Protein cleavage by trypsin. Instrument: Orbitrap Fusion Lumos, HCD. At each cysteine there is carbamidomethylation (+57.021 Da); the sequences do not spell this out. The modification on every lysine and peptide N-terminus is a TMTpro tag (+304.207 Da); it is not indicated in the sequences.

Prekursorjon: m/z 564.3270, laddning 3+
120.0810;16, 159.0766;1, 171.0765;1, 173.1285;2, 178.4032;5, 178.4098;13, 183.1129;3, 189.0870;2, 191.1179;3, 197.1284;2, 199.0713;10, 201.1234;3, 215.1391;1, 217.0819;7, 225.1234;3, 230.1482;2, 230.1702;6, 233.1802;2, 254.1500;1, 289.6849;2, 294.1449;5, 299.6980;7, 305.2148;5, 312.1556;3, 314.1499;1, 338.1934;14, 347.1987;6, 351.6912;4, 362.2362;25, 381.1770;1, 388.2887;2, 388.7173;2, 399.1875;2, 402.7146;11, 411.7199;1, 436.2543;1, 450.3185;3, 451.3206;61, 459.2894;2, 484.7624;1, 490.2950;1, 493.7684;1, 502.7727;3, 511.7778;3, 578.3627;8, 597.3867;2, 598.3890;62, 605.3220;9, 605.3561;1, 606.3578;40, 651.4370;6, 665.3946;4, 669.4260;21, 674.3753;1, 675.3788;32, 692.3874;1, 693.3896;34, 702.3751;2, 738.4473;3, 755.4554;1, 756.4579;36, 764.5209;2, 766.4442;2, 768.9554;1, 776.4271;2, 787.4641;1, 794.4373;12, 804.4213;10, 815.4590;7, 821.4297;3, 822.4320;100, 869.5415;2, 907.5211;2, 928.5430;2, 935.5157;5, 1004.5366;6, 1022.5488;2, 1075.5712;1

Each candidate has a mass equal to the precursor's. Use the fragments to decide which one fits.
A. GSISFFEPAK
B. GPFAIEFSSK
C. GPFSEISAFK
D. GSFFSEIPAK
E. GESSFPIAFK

Option: C; peptide: GPFSEISAFK.

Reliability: 0.99
Ions assigned: 120.08 -> immonium F, 159.08 -> int SA, 173.13 -> int IS-CO, 183.11 -> int IS-H2O, 189.09 -> int SE-CO, 199.07 -> int SE-H2O, 201.12 -> int IS, 217.08 -> int SE, 299.70 -> y2++, 305.21 -> intact tag, 362.24 -> b1, 451.32 -> y1, 459.29 -> b2, 578.36 -> a3, 598.39 -> y2, 606.36 -> b3, 665.39 -> a4, 669.43 -> y3, 675.38 -> b4-H2O, 693.39 -> b4, 738.45 -> y4-H2O, 756.46 -> y4, 794.44 -> a5, 804.42 -> b5-H2O, 822.43 -> b5, 869.54 -> y5, 907.52 -> a6, 935.52 -> b6, 1004.54 -> b7-H2O, 1022.55 -> b7, 1075.57 -> b8-H2O